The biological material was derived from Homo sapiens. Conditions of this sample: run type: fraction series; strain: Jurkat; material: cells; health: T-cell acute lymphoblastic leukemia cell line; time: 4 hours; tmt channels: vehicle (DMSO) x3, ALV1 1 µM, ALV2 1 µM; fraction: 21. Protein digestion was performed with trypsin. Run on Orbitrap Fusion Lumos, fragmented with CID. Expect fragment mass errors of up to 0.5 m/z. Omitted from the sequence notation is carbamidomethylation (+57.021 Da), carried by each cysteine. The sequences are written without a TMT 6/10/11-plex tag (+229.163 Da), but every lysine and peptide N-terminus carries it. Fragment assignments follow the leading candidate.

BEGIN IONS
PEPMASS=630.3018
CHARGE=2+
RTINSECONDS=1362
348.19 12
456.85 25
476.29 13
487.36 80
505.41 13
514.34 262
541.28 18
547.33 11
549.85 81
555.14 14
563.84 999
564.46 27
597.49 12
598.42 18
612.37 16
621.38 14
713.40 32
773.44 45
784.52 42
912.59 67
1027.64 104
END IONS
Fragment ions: 348.19 -> y3 | 476.29 -> y4 | 773.44 -> y7 | 487.36 -> b3 | 713.40 -> b5 | 784.52 -> b6 | 912.59 -> b7 | 1027.64 -> b8
Interpretation: GAEPEAQDVD - confident
Mods: only the fixed ones | Error: +0.8 ppm | Share of listed intensity explained: 21% | Bond coverage: 5 of 9 | Species: Homo sapiens | Order taken from the database: G1-E3, P4-E5, V9-D10